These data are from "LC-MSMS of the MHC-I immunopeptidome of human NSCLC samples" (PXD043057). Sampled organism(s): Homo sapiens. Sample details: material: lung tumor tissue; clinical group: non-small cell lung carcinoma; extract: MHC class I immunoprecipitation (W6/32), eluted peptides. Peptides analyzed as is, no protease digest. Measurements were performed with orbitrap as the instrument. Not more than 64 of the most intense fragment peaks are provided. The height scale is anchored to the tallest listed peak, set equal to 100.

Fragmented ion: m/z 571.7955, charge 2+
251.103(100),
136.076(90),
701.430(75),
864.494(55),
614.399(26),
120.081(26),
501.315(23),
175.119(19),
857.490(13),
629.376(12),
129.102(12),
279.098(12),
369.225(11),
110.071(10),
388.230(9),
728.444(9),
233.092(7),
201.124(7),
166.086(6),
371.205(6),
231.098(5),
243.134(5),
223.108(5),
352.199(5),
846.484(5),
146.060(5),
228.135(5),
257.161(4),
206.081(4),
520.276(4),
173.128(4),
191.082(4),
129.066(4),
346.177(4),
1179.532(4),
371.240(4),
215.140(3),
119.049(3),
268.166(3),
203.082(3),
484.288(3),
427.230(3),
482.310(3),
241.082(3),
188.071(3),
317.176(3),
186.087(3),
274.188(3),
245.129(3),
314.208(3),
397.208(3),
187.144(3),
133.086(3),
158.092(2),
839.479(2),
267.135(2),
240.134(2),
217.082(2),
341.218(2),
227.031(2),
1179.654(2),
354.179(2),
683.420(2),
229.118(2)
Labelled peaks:
175.119 → y1 +R
274.188 → y2 +V
388.230 → y3 +N
501.315 → y4 +L
614.399 → y5 +L
701.430 → y6 +S
864.494 → y7 +Y
279.098 → b2 +DY
158.092 → y1-NH3
257.161 → y2-NH3
371.205 → y3-NH3
484.288 → y4-NH3
683.420 → y6-H2O
846.484 → y7-H2O
251.103 → a2
173.128 → int SL-CO
201.124 → int SL
228.135 → int LN
314.208 → int SLL
341.218 → int LLN
136.076 → imm Y
Peptide candidates: {"DYYSLLNVR": "high"}
Mods: none | Molecular formula: C52H79N13O16 | Precursor error: -0.3 ppm | Explained intensity: 67% | Cleavages seen: 7 of 8 | Species: Homo sapiens | Precursor neutral mass: 1141.576 Da | Order taken from the database: D1-Y2
Probably mixed in: ATIEVFLPPR [z=2] - y3 369.225, y4 482.310, y5 629.376, y6 728.444, y7 857.490